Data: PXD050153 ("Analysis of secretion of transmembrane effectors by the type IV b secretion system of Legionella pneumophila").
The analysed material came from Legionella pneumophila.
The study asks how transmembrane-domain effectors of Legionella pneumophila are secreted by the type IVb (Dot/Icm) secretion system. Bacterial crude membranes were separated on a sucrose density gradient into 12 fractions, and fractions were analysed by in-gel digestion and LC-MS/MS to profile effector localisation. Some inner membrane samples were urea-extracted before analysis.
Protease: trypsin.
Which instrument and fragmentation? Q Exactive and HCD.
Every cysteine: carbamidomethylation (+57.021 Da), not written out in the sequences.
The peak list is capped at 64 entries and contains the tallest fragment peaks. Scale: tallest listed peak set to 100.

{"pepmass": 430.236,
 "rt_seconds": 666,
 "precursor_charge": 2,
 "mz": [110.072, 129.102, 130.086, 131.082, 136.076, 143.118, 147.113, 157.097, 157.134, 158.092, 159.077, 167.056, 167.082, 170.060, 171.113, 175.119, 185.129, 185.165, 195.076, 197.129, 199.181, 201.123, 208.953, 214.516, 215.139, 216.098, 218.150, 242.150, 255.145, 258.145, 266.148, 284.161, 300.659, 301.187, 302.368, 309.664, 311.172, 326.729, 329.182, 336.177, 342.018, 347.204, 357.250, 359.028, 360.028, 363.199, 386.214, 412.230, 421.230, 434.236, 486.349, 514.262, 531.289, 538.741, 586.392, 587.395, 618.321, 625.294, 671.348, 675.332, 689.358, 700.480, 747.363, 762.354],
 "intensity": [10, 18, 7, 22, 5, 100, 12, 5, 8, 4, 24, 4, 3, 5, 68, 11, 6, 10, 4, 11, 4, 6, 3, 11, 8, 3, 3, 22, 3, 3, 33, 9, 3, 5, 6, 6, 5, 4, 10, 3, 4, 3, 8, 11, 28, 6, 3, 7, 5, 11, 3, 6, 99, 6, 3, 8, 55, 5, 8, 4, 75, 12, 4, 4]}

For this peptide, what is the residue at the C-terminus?
Arginine [R].

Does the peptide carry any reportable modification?
No.

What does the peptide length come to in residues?
The peptide has 9 residues.

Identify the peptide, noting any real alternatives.
#1 GLASPATSR, 99%

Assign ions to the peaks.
{"int(AS-CO)": 131.082, "a2": 143.118, "int(LA-CO)": 157.134, "y1-NH3": 158.092, "int(AS)": 159.077, "b2": 171.113, "y1": 175.119, "int(LA)": 185.129, "b3": 242.150, "y5^2": 266.148, "y6-H2O^2": 300.659, "a4": 301.187, "y6^2": 309.664, "b4-H2O": 311.172, "b4": 329.182, "y7-H2O^2": 336.177, "y3": 363.199, "parent-H2O^2": 421.230, "y4": 434.236, "y5-NH3": 514.262, "y5": 531.289, "y6": 618.321, "y7-H2O": 671.348, "y7": 689.358}

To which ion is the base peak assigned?
You are looking at a2 at m/z 143.118, which corresponds to the first 2 residues (GL), charge 1+, minus CO.